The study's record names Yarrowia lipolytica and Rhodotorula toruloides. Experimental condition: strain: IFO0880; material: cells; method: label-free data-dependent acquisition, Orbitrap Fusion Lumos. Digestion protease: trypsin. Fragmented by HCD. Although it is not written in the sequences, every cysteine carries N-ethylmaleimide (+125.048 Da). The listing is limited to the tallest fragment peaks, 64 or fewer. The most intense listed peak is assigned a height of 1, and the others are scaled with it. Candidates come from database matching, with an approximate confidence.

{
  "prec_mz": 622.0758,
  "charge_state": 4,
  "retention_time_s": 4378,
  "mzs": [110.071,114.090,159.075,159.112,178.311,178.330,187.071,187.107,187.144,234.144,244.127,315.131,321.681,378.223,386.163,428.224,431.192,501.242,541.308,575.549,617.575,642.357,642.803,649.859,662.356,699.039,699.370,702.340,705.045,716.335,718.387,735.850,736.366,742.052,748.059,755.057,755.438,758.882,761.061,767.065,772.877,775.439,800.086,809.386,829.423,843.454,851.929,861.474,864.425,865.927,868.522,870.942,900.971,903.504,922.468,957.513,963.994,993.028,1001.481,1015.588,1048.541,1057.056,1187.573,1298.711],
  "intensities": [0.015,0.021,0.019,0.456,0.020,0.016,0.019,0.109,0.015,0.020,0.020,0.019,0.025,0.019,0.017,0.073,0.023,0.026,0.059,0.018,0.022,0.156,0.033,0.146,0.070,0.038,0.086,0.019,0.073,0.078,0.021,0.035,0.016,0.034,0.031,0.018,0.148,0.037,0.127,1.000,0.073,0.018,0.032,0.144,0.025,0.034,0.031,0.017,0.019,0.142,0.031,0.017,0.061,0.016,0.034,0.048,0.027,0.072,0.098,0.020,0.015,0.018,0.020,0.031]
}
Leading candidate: SVGEQALDHIHPGEFILTIGHSK
Assignment confidence: 50%
Alternative assignments: SVGEQALDHIHPGEFILTLGHSK (50%)
Measured neutral mass: 2484.274 Da
Explained peaks, taking the likeliest candidate: 110.071 imm(H); 159.075 internal GE-CO; 159.112 a2; 187.071 internal GE; 187.107 b2; 234.144 y2; 244.127 b3; 315.131 internal GEQ; 321.681 y6++; 378.223 y7++; 386.163 internal GEQA; 428.224 y4; 431.192 internal PGEF; 541.308 y5; 575.549 y21++++; 617.575 parent-H2O++++; 642.357 y6; 649.859 y12++; 662.356 y18+++; 705.045 y19+++; 718.387 y13++; 735.850 b14++; 748.059 y20+++; 755.438 y7; 767.065 y21+++; 800.086 y22+++; 809.386 b15++; 843.454 y15++; 865.927 b16++; 868.522 y8; 900.971 y16++; 922.468 b17++; 957.513 y17++; 963.994 b18-H2O++; 993.028 y18++; 1015.588 y9; 1048.541 y19-NH3++; 1057.056 y19++; 1187.573 b11; 1298.711 y12